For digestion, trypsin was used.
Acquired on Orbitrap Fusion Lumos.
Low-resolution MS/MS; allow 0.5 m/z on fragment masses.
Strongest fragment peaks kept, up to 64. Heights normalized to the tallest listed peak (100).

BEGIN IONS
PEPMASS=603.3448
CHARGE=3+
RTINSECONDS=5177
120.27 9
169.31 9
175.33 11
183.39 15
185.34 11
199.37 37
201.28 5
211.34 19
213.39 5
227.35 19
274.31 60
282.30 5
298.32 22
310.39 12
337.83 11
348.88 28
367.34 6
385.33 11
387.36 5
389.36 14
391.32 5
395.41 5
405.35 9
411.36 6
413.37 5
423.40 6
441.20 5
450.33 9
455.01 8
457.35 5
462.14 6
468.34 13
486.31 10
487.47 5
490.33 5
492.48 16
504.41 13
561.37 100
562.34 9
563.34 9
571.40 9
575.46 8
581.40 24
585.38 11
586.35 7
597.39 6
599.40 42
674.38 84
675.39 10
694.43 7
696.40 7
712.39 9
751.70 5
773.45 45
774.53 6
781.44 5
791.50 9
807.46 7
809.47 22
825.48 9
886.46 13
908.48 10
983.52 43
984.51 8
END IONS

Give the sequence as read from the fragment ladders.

In neutral form, the 3+ precursor at m/z 603.3448 has a mass of 1807.013 Da.

y ions in order from the C-terminus, measured from water plus a proton (19.018):
y1 175.33: +156.31 = R
y2 274.31: +98.98 = V
y3 389.36: +115.05 = D
y4 504.41: +115.05 = D
y5 561.37: +56.96 = G
y6 674.38: +113.01 = L/I
y7 773.45: +99.07 = V
y8 886.46: +113.01 = L/I
y9 983.52: +97.06 = P
Gap between the last y ion and the whole peptide (MH+): 824.50 = a gap (residues unknown)

Series: b; read from: N-terminus; start: a proton (1.007):
b2 227.35: +226.34 = possibly E + P, or L/I + L/I (order not shown)
b4 395.41: +168.06 = possibly A + P (order not shown)
b? 712.39: +316.98 = possibly M + W (order not shown)
b? 825.48: +113.09 = L/I

So far the sequence reads (226.34 Da)(168.06 Da)(316.98 Da)LPLVLGDDVR, with masses in place of the unread parts. I and L are not distinguished.

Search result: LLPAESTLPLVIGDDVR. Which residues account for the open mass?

The gap of 226.34 is LL, calculated 226.168.
The gap of 168.06 is PA, calculated 168.090.
The gap of 316.98 is EST, calculated 317.122.
Calculated mass 1807.009 Da; observed 1807.013 Da.

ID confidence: 0.99
Identified fragments:
175.33	y1
199.37	a2
227.35	b2
274.31	y2
337.83	y6++
367.34	a4
387.36	y7++
389.36	y3
395.41	b4
413.37	b8++
462.14	b9++
486.31	y4-H2O
492.48	y9++
504.41	y4
561.37	y5
562.34	y5 13C
599.40	y11++
674.38	y6
675.39	y6 13C
694.43	b7-H2O
712.39	b7
773.45	y7
774.53	y7 13C
791.50	y15++
825.48	b8
886.46	y8
983.52	y9
984.51	y9 13C